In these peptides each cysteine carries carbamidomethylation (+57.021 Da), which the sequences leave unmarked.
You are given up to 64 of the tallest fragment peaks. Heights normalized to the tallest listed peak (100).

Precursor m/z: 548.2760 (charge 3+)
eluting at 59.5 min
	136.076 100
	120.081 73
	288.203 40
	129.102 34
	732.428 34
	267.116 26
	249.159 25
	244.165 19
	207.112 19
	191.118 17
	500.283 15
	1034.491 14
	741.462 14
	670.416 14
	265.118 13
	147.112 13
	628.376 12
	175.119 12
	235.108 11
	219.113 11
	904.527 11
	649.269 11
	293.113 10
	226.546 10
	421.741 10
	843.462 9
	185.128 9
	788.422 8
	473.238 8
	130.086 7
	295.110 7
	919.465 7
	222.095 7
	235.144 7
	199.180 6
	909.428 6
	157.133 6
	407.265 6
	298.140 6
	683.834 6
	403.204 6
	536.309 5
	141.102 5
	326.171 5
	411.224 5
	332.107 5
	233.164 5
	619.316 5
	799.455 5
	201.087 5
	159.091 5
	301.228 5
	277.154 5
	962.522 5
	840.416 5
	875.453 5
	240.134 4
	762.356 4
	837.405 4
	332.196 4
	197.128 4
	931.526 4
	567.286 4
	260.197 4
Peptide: LYESDMYLKPDLR
Reliability: confident, 99%
Mods: none | Elemental formula: C74H115N17O23S | Intensity explained: 33% | Bond coverage: 8 of 12 | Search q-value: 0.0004 | Protein: Glutamine synthetase (Ferpe_0791, H9UBL4) | Location: 66-78 | Organism: Fervidobacterium pennivorans | Stretches of unproven order: L1-Y2, S4-M6, P10-D11
Explained peaks: 175.119 y1, 288.203 y2, 500.283 y4, 628.376 y5, 741.462 y6, 904.527 y7, 619.316 y10(2+), 683.834 y11(2+), 277.154 b2, 567.286 y9-NH3(2+), 249.159 a2, 326.171 int PDL, 332.107 int ESD, 136.076 Y immonium
Another precursor seems to contribute: YAQPVEFLK, 2+, precursor 547.80. Ions: 147.112 y1, 235.108 b2, 260.197 y2, 407.265 y3, 536.309 y4, 732.428 y6, 931.526 y8

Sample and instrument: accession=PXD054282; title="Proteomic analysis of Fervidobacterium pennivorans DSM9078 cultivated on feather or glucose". The sample analysed here came from Fervidobacterium pennivorans DSM 9078. Conditions of this sample: strain: DSM 9078; genome: CP003260. Digestion enzyme: trypsin. Acquisition instrument: Orbitrap Exploris 480.